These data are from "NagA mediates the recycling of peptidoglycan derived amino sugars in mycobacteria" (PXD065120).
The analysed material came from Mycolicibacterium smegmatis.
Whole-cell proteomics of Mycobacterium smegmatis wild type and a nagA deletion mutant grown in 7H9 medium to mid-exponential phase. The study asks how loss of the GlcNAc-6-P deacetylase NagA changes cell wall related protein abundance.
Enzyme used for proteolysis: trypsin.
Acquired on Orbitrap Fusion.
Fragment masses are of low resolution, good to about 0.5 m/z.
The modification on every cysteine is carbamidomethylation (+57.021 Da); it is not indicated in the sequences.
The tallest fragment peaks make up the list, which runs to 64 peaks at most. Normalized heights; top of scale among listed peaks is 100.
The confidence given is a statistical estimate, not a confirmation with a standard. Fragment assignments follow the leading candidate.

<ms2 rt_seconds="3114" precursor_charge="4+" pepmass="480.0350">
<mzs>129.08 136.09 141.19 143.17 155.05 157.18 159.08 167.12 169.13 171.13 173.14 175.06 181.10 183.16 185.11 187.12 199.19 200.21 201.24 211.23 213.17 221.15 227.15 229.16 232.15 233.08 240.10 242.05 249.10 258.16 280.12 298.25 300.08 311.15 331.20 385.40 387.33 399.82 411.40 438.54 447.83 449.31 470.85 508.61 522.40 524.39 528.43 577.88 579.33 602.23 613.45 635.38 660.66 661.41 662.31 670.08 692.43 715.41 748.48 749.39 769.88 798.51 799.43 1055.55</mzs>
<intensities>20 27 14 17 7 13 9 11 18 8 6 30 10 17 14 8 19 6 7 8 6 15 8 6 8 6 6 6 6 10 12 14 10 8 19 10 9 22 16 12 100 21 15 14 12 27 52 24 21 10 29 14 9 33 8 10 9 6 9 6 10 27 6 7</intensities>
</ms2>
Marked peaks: y1 (175.06) | y3 (387.33) | y4 (524.39) | y5 (661.41) | y5(2+) (331.20) | y6 (798.51) | y6(2+) (399.82) | y9 (1055.55) | y9(2+) (528.43) | y10(2+) (577.88) | y11(2+) (613.45) | y12(2+) (670.08) | y14(2+) (769.88) | b2 (169.13) | b6 (579.33) | b7 (692.43) | y1-H2O (157.18) | a2 (141.19) | y7(2+) or b5-NH3 (449.31) | y5 isotope (662.31) | y6 isotope (799.43)
Ranked matches:
- APIPSLLAVSAVHHHLVR | 0.99
Modifications: none
Chemical formula: C88H145N27O21
Theoretical neutral mass: 1916.1108 Da
Mass error: +0.0 ppm
Explained intensity: 43%
Bond coverage: 11 of 17
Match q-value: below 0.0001
Organism: Mycolicibacterium smegmatis
Observed mass: 1916.111 Da